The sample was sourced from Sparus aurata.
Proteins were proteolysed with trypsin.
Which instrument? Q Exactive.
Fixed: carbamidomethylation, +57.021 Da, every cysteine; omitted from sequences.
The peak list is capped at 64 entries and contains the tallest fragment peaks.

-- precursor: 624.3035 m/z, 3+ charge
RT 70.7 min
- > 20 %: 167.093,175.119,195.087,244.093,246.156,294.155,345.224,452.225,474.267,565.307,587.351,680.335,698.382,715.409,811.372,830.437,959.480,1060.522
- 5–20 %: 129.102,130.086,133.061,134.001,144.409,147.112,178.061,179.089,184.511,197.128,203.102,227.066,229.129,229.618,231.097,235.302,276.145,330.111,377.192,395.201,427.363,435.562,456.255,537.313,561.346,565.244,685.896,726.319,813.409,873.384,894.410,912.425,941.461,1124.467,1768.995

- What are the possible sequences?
  GHVTGIDMTEDQLEVAR, 99%

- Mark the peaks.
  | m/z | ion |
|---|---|
| 167.093 | a(2) |
| 175.119 | y(1) |
| 195.087 | b(2) |
| 203.102 | int(TE-CO) |
| 229.129 | y(2)-NH3 |
| 231.097 | int(TE) |
| 244.093 | int(DQ) |
| 246.156 | y(2) |
| 276.145 | b(3)-H2O |
| 294.155 | b(3) |
| 345.224 | y(3) |
| 377.192 | b(4)-H2O |
| 395.201 | b(4) |
| 452.225 | b(5) |
| 456.255 | y(4)-H2O |
| 474.267 | y(4) |
| 537.313 | a(6) |
| 565.307 | b(6) |
| 587.351 | y(5) |
| 680.335 | b(7) |
| 698.382 | y(6)-NH3 |
| 715.409 | y(6) |
| 811.372 | b(8) |
| 813.409 | y(7)-NH3 |
| 830.437 | y(7) |
| 894.410 | b(9)-H2O |
| 912.425 | b(9) |
| 941.461 | y(8)-H2O |
| 959.480 | y(8) |
| 1060.522 | y(9) |